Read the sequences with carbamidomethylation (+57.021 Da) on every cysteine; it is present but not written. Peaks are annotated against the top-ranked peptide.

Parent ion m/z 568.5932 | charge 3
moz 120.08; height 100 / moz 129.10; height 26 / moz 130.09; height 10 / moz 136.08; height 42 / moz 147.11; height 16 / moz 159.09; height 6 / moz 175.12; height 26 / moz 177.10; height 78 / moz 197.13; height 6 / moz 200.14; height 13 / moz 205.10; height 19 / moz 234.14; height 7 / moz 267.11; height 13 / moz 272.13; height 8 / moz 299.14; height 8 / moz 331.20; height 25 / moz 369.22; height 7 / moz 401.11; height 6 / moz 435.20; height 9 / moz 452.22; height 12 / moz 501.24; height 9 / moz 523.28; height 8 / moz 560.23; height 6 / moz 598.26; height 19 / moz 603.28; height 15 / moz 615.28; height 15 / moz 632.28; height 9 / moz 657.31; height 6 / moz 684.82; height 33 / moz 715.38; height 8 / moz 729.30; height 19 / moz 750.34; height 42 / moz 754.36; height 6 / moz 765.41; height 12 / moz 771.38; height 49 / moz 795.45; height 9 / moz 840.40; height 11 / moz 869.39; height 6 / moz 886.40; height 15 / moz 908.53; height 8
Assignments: Imm-F = 120.08, a2 = 177.10, y6 = 771.38, Imm-Y = 136.08, y11++ = 750.34, y10++ = 684.82, y1 = 175.12, b2 = 205.10, y4-NH3 = 598.26, y9++ = 603.28, y7 = 886.40, y4 = 615.28, y3 = 452.22, y3-NH3 = 435.20, y2-NH3 = 272.13, y6-NH3 = 754.36, y7-NH3 = 869.39
Ranking:
- GFMYYRN(deam)GVYYNR (near certain)
Modifications: deamidation on N7 | Precursor mass error: +0.9 ppm | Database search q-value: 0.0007 | Order taken from the database: G1-F2, Y5-R6, G8-V9, Y11-N12

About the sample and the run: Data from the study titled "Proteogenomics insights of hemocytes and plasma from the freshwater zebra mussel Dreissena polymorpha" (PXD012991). In terms of species, the sample is from Dreissena polymorpha. Protease: trypsin. Data were collected on Q Exactive.